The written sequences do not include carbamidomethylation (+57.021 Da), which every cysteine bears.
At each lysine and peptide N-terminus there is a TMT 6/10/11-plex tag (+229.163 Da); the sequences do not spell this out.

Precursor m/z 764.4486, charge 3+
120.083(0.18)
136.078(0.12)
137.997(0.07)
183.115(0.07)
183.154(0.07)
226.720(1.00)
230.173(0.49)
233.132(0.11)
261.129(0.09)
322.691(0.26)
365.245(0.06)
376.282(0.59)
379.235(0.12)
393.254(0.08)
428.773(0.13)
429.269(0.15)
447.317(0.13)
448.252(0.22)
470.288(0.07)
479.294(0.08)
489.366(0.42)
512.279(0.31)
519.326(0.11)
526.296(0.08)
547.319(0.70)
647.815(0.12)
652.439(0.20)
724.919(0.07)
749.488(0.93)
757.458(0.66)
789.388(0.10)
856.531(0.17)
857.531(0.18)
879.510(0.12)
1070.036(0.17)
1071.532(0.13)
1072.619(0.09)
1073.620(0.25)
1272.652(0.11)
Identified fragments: 376.282 is y1 +K | 489.366 is y2 +I | 652.439 is y3 +Y | 749.488 is y4 +P | 448.252 is b2 +SM | 547.319 is b3 +V | 757.458 is b5 +PL | 856.531 is b6 +V | 1072.619 is b8 +TD | 519.326 is a3 | 233.132 is int. PY-CO | 261.129 is int. PY | 526.296 is int. PLVTD | 136.078 is immonium Y | 230.173 is intact tag | 857.531 is b6 iso1
Hits:
1. SMVPLVTDVELEPYIK: 99%
Modifications: only the fixed ones | Monoisotopic mass: 2290.2900 Da | Mass error: +14.8 ppm | Bonds covered: 9 of 15 | Observed mass: 2290.324 Da

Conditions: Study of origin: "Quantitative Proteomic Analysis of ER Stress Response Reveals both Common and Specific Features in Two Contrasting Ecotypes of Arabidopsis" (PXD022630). Derived from Arabidopsis thaliana. The sample: material: whole seedlings. Cleaved with trypsin. Precursors were fragmented using HCD; instrument: Q Exactive.